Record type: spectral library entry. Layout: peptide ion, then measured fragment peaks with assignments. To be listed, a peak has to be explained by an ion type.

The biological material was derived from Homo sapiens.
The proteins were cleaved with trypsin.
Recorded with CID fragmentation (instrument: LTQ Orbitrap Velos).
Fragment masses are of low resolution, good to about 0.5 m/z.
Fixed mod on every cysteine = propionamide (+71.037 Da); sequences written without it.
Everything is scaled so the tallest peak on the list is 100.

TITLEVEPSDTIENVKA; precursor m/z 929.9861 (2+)
[411.27,8] "b4-18", [431.46,9] "y4", [530.58,8] "a5", [540.45,16] "b5-18", [560.31,13] "y5", [639.57,23] "b6-18", [651.70,9] "y12^2", [655.57,16] "y6-18", [657.56,11] "b6", [768.68,50] "b7-18",
[774.55,10] "y7", [786.70,27] "b7", [1073.71,100] "y10", [1074.87,84] "y10 isotope", [1202.74,69] "y11", [1203.87,34] "y11 isotope", [1299.78,9] "b12", [1301.87,19] "y12", [1642.00,10] "b15"
Probability correct: 0.99

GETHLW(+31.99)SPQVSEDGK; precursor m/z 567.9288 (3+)
[422.33,9] "b7^2", [430.20,25] "y8^2 or y4-18", [470.82,9] "b8^2", [535.14,100] "y5 or b9^2", [584.39,15] "b10^2", [634.41,39] "y6", [635.36,7] "y6 isotope", [843.51,16] "b7", [844.50,6] "b7 isotope"
Probability correct: 0.85

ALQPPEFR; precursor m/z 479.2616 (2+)
[175.23,2] "y1", [185.07,10] "b2", [274.69,6] "y4^2", [285.31,2] "a3", [313.19,32] "b3", [322.19,6] "y2", [378.34,26] "y6-18^2", [387.31,25] "y6^2", [410.15,4] "b4", [451.35,3] "y3",
[470.40,11] "parent-18^2", [548.45,4] "y4", [645.44,100] "y5", [646.42,28] "y5 isotope", [773.50,6] "y6", [774.59,1] "y6 isotope"
Probability correct: 0.99